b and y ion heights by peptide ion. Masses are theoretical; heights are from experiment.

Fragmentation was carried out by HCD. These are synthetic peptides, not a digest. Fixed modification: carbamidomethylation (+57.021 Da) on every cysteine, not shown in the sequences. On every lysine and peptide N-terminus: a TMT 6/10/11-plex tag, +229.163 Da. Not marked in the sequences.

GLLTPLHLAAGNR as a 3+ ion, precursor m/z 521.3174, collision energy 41
175.119 19 y_1
287.192 11 b_1
289.162 2 y_2
346.183 7 y_3
369.704 11 y_7 2+
400.276 50 b_2
417.220 20 y_4
481.305 6 b_7 2+
488.258 84 y_5
513.360 66 b_3
537.847 2 b_8 2+
601.342 77 y_6
614.407 100 b_4
711.460 4 b_5
738.401 30 y_7
824.544 44 b_6
851.485 7 y_8
948.537 8 y_9
1049.585 1 y_10

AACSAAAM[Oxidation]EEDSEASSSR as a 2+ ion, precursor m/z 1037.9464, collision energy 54
175.119 46 y_1
262.151 12 y_2
301.207 100 b_1
349.183 10 y_3
372.244 62 b_2
436.215 6 y_4
507.252 21 y_5
532.275 45 b_3
619.307 40 b_4
636.295 6 y_6
690.344 47 b_5
723.327 21 y_7
761.381 25 b_6
832.418 11 b_7
838.354 2 y_8
967.396 3 y_9

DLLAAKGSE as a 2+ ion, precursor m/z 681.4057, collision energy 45
345.197 100 b_1
458.281 54 b_2
535.852 3 b_6 2+
571.365 43 b_3
642.402 35 b_4
649.372 9 y_4
713.440 13 b_5
720.409 9 y_5
791.446 9 y_6
904.530 3 y_7
1017.614 2 y_8

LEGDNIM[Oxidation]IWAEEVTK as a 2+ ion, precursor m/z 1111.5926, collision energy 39
343.254 41 b_1
376.276 71 y_1
472.297 50 b_2
477.323 68 y_2
529.318 10 b_3
576.392 40 y_3
644.345 100 b_4
705.434 28 y_4
758.388 72 b_5
834.477 29 y_5
871.472 52 b_6
905.514 39 y_6
1018.508 20 b_7
1091.593 38 y_7
1131.592 8 b_8
1204.677 10 y_8
1317.671 2 b_9

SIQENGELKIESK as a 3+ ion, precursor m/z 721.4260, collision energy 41
317.202 95 b_1
376.276 100 y_1
430.286 55 b_2
463.308 85 y_2
558.345 52 b_3
588.392 16 y_6 2+
592.350 48 y_3
687.387 40 b_4
705.434 50 y_4
729.422 23 b_9 2+
738.445 21 y_9 2+
801.430 40 b_5
850.485 36 b_11 2+
987.494 22 b_7
1100.578 19 b_8

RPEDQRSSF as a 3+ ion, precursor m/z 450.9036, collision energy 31
166.086 25 y_1
193.639 11 b_1 2+
253.118 10 y_2
306.687 14 b_3 2+
364.200 100 b_4 2+
386.271 3 b_1
428.230 10 b_5 2+
483.220 5 y_8 2+
496.251 7 y_4
624.310 67 y_5
727.394 4 b_4
739.337 17 y_6
855.452 2 b_5
868.380 4 y_7
965.432 14 y_8

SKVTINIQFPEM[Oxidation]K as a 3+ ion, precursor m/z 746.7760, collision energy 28
375.207 31 y_4 2+
376.276 5 y_1
387.268 2 b_3 2+
437.792 6 b_4 2+
448.741 13 y_5 2+
494.334 11 b_5 2+
512.770 2 y_6 2+
523.311 5 y_2
551.355 40 b_6 2+
607.897 37 b_7 2+
652.354 4 y_3
671.927 100 b_8 2+
745.461 70 b_9 2+
749.406 50 y_4
773.529 2 b_3
858.508 3 b_11 2+
874.576 1 b_4
896.475 13 y_5
987.660 2 b_5
1024.533 5 y_6
1101.703 3 b_6
1137.618 1 y_7
1214.787 3 b_7
1342.846 4 b_8
1489.914 3 b_9